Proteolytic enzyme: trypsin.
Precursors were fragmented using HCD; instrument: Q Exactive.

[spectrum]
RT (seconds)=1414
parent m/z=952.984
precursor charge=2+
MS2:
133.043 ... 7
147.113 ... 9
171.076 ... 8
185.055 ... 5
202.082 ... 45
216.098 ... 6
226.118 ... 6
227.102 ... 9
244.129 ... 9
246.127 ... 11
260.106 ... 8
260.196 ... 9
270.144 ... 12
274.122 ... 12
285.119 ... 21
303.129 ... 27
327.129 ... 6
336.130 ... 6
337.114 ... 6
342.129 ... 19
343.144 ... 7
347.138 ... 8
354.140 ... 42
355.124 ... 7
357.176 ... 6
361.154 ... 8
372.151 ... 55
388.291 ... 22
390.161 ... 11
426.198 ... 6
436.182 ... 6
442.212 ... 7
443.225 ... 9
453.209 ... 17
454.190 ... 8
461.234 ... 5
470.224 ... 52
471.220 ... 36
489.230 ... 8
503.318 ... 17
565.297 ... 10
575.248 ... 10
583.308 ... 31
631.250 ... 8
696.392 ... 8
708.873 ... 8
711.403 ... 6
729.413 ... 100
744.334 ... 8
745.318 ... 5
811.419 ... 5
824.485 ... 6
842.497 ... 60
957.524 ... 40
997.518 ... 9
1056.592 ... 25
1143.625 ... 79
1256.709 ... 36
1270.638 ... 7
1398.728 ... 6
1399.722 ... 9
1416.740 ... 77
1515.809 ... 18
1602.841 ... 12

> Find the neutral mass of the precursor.
The calculation (m/z − 1.00728) × 2 returns 1903.953 Da.

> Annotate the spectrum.
  147.11 y1+ +K
  260.20 y2+ +I
  388.29 y3+ +K
  503.32 y4+ +D
  729.41 y6+ +PE
  842.50 y7+ +L
  957.52 y8+ +D
  1056.59 y9+ +V
  1143.63 y10+ +S
  1256.71 y11+ +L
  1416.74 y12+ +C[+57.0215]
  708.87 y12++
  1515.81 y13+ +V
  1602.84 y14+ +S
  202.08 b2+ +SN
  303.13 b3+ +T
  390.16 b4+ +S
  489.23 b5+ +V
  711.40 y6-H2O+
  824.49 y7-H2O+
  1398.73 y12-H2O+
  1399.72 y12-NH3+
  185.06 b2-NH3+
  285.12 b3-H2O+
  372.15 b4-H2O+
  471.22 b5-H2O+
  631.25 b6-H2O+
  744.33 b7-H2O+
  745.32 b7-NH3+
  461.23 a5+
  216.10 int. NT
  227.10 int. PE
  244.13 int. DK
  246.13 int. C[+57.0215]L-CO
  260.11 int. VC[+57.0215]
  274.12 int. C[+57.0215]L
  342.13 int. PED
  343.14 int. C[+57.0215]LS-H2O
  347.14 int. SVC[+57.0215]
  361.15 int. C[+57.0215]LS
  470.22 int. PEDK
  583.31 int. PEDKI
  133.04 imm C(cam)

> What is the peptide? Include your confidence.
SNTSVC[+57.0215]LSVDLPEDKIK (almost certain, 99%)

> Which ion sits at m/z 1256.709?
The annotation at m/z 1256.709 is y11+, which stands for the last 11 residues (LSVDLPEDKIK), charge 1+.